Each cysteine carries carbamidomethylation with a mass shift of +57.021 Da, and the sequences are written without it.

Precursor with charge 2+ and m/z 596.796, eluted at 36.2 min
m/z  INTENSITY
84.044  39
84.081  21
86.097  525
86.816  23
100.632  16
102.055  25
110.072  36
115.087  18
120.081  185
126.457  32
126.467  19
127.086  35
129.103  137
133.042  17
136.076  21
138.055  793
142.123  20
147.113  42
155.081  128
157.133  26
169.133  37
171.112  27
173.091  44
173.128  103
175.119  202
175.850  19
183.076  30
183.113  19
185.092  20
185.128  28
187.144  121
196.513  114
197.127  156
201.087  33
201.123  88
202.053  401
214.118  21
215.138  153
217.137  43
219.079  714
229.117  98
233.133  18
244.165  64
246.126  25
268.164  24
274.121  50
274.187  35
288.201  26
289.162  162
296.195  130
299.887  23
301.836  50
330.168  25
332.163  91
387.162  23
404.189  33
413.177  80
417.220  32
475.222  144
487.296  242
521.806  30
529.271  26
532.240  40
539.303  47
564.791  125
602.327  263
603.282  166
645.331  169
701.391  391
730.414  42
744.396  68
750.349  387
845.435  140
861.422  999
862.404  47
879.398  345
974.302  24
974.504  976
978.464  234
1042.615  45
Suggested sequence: AM(+15.99)ICVDNVVR
Confidence: 99%
Other possibilities: nothing close
Intensity explained: 46%; Order taken from the database: A1-M2, N7-V8
Explained peaks: 175.12 y1, 274.19 y2, 487.30 y4, 602.33 y5, 701.39 y6, 861.42 y7, 974.50 y8, 219.08 b2, 332.16 b3, 155.08 b2-CH4SO, 268.16 b3-CH4SO, 564.79 prec-CH4SO^2, 214.12 NV internal, 246.13 IC-CO internal, 274.12 IC internal, 86.10 imm(L/I), 133.04 imm(C(cam))
Apparently also in the isolation window: LTVEFQADNR, charge 2, m/z 596.80; its peaks: 215.14 b2, 289.16 y2, 404.19 y3, 475.22 y4, 603.28 y5, 750.35 y6, 879.40 y7, 978.46 y8

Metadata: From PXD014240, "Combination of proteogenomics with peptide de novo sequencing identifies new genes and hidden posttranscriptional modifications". Sample species: Sordaria macrospora. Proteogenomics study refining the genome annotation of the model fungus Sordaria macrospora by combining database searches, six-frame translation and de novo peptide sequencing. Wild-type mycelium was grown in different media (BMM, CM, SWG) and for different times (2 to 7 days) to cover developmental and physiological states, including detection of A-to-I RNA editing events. Conditions of this sample: strain: R19027 (wild type); genotype: wild type; genome: PRJNA391581; material: mycelium; time: 7 days; medium: BMM liquid medium; method: trypsin digestion, pH 8. The proteins underwent trypsin digestion.